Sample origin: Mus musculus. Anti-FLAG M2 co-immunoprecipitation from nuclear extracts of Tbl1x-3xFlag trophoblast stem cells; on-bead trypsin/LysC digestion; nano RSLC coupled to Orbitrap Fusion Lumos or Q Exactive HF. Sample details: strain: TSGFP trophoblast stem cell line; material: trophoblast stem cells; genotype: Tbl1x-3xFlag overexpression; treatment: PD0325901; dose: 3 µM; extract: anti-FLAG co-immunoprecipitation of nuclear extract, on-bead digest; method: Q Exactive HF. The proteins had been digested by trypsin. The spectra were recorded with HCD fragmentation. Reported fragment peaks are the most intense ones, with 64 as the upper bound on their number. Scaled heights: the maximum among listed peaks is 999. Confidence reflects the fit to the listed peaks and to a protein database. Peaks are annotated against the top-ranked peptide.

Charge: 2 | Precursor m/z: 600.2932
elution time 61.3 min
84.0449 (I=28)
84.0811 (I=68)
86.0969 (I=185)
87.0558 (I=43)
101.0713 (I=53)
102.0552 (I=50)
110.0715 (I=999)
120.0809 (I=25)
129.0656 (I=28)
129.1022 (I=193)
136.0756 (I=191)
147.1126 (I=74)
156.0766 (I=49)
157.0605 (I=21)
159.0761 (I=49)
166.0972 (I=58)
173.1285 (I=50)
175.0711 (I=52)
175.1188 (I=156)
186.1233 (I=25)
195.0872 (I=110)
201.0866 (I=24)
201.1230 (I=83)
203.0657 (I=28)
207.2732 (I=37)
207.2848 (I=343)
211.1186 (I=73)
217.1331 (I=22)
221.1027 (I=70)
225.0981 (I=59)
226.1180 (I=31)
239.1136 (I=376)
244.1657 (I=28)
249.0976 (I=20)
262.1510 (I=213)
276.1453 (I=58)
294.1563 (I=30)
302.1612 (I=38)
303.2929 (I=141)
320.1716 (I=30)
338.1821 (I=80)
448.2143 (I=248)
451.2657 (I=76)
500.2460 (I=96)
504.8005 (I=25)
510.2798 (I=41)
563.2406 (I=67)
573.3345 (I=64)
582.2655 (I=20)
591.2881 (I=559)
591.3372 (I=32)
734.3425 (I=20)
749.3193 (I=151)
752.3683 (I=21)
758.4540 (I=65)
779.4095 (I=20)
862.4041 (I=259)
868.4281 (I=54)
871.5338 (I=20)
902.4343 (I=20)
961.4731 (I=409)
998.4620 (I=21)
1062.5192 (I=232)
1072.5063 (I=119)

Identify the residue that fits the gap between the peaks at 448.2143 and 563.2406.
Taking the difference yields 115.0263, in agreement with aspartate (D), residue mass 115.0269.

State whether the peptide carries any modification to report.
The answer is no.

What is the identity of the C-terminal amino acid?
R, that is, arginine.

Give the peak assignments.
  175.12 y1
  262.15 y2
  448.21 y4
  563.24 y5
  749.32 y6
  862.40 y7
  961.47 y8
  1062.52 y9
  239.11 b2
  338.18 b3
  451.27 b4
  752.37 b6
  221.10 b2-H2O
  320.17 b3-H2O
  211.12 a2
  591.29 precursor-H2O^2+
  173.13 internal TV-CO
  201.12 internal TV
  84.04 E-H2O immonium
  86.10 L/I immonium
  102.06 E immonium
  110.07 H immonium

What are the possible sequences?
HTVLWDGESR - 99%

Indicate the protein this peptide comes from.
Cyclin-G-associated kinase (Gak, Q99KY4), residues 1233 to 1242.

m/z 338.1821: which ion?
The peak at m/z 338.1821 is assigned to b3, which represents the first 3 residues (HTV), charge 1+.